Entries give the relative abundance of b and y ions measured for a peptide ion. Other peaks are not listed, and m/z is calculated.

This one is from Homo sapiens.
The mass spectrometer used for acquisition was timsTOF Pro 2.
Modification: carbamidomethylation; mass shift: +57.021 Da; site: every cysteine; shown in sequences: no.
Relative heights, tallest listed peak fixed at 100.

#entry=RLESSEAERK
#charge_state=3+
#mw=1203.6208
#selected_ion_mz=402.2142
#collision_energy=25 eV
# Product m/z	relative abundance	ion
270.192	38.0	b2
360.188	87.6	y6++
387.193	7.8	b7++
399.235	27.9	b3
432.257	30.2	y3
468.225	8.5	y8++
486.267	100.0	b4
503.294	91.5	y4
573.299	73.6	b5
632.336	42.6	y5
702.342	27.1	b6
719.368	36.4	y6
806.400	9.3	y7

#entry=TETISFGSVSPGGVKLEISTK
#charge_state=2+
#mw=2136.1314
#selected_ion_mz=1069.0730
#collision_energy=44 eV
# Product m/z	relative abundance	ion
332.145	31.7	b3
335.193	100.0	y3
445.229	31.7	b4
448.277	12.2	y4
577.319	57.3	y5
679.330	30.5	b6
690.403	17.1	y6
818.498	14.6	y7
823.383	67.1	b8
1128.662	30.5	y11
1215.694	13.4	y12
1458.816	12.2	y15
1605.885	15.9	y16

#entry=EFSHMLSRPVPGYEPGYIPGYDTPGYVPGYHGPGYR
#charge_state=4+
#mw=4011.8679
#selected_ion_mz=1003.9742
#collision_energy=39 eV
# Product m/z	relative abundance	ion
549.278	70.3	y5
551.775	54.7	y10++
686.337	93.8	y6
710.344	68.8	y13++
974.457	100.0	b17++
1003.474	45.3	y9
1297.605	62.5	b23++
1520.728	39.1	y14

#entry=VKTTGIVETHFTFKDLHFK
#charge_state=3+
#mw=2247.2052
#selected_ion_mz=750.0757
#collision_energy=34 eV
# Product m/z	relative abundance	ion
228.171	49.5	b2
294.181	54.5	y2
329.218	53.5	b3
431.240	26.3	y3
518.285	38.4	y8++
533.798	54.5	b10++
544.324	65.7	y4
591.819	22.2	y9++
600.372	13.1	b6
607.332	24.2	b11++
659.351	13.1	y5
660.348	48.5	y10++
699.440	58.6	b7
710.872	72.7	y11++
775.394	28.3	y12++
787.446	51.5	y6
824.928	29.3	y13++
881.470	12.1	y14++
909.981	29.3	y15++
934.515	14.1	y7
960.504	100.0	y16++
1011.028	69.7	y17++
1035.562	21.2	y8
1066.589	67.7	b10
1182.631	10.1	y9
1319.690	46.5	y10
1420.737	40.4	y11
1549.780	12.1	y12
1648.848	10.1	y13

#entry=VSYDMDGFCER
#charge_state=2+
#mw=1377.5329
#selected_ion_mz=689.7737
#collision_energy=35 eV
# Product m/z	relative abundance	ion
175.119	23.7	y1
304.162	6.5	y2
464.192	40.8	y3
465.198	42.0	b4
611.261	42.0	y4
668.282	100.0	y5
711.265	13.6	b6
783.309	67.4	y6
914.349	60.9	y7
915.355	46.8	b8
1029.376	41.4	y8
1192.440	75.7	y9
1204.429	5.9	b10
1279.472	14.2	y10

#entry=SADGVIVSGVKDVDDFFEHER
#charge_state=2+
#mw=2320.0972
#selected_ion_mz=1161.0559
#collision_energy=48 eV
# Product m/z	relative abundance	ion
441.220	78.7	y3
543.277	83.0	b6
570.263	87.3	y4
717.331	21.3	y5
786.399	78.7	b9
864.400	23.4	y6
1013.563	100.0	b11
1457.712	31.9	b15

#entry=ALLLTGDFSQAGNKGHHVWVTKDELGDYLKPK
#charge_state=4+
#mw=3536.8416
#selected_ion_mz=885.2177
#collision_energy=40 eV
# Product m/z	relative abundance	ion
244.166	25.0	y2
298.213	100.0	b3
372.261	23.9	y3
411.297	22.7	b4
485.345	28.4	y4
512.344	14.8	b5
648.408	51.1	y5
820.456	83.0	y7
846.454	30.7	y14++
933.540	25.0	y8
1061.558	26.1	y18++
1177.610	12.5	y10
1354.201	28.4	y24++
1406.753	11.4	y12
1427.735	12.5	y25++

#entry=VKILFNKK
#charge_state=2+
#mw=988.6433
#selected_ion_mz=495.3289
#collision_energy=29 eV
# Product m/z	relative abundance	ion
228.171	25.4	b2
341.255	21.2	b3
389.251	37.3	y3
536.319	54.2	y4
649.403	100.0	y5
762.487	52.5	y6
890.582	19.5	y7

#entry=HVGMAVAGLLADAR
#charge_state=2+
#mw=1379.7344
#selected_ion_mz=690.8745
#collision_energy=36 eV
# Product m/z	relative abundance	ion
237.135	23.4	b2
246.156	38.1	y2
294.156	24.8	b3
361.183	8.6	y3
425.197	34.5	b4
432.220	31.7	y4
496.234	81.0	b5
545.304	14.7	y5
595.302	39.9	b6
658.388	19.1	y6
666.339	16.2	b7
715.410	52.5	y7
723.361	34.9	b8
786.447	100.0	y8
836.445	26.3	b9
885.515	21.9	y9
949.529	18.0	b10
956.552	37.4	y10
1020.566	9.7	b11
1087.593	14.0	y11
1135.593	28.8	b12
1144.614	92.4	y12
1206.630	13.3	b13
1243.683	29.9	y13

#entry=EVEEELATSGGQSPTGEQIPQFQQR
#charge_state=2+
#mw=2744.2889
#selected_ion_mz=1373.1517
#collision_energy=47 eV
# Product m/z	relative abundance	ion
303.178	50.0	y2
431.236	90.0	y3
487.203	24.0	b4
803.416	88.0	y6
1044.558	68.0	y8
1173.601	100.0	y9
1230.548	46.0	b12
1317.580	50.0	b13
1428.723	22.0	y12

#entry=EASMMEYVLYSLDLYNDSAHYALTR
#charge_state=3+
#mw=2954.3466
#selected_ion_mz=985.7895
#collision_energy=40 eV
# Product m/z	relative abundance	ion
288.119	16.7	b3
419.159	69.7	b4
623.351	34.8	y5
679.243	89.4	b6
712.352	16.7	y12++
769.865	34.8	y13++
826.407	19.7	y14++
842.306	15.1	b7
869.923	74.2	y15++
918.479	33.3	y8
951.455	43.9	y16++
1007.997	83.3	y17++
1033.506	30.3	y9
1057.531	100.0	y18++
1139.063	18.2	y19++
1147.549	36.4	y10
1203.584	34.8	y20++
1304.554	15.1	b11
1423.696	84.9	y12
1538.723	71.2	y13

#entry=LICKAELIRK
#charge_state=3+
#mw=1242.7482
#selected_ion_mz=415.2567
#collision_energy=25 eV
# Product m/z	relative abundance	ion
416.298	26.2	y3
509.297	100.0	y8++
529.382	15.5	y4
586.338	15.5	b5
658.425	65.5	y5
729.462	53.6	y6
857.557	11.9	y7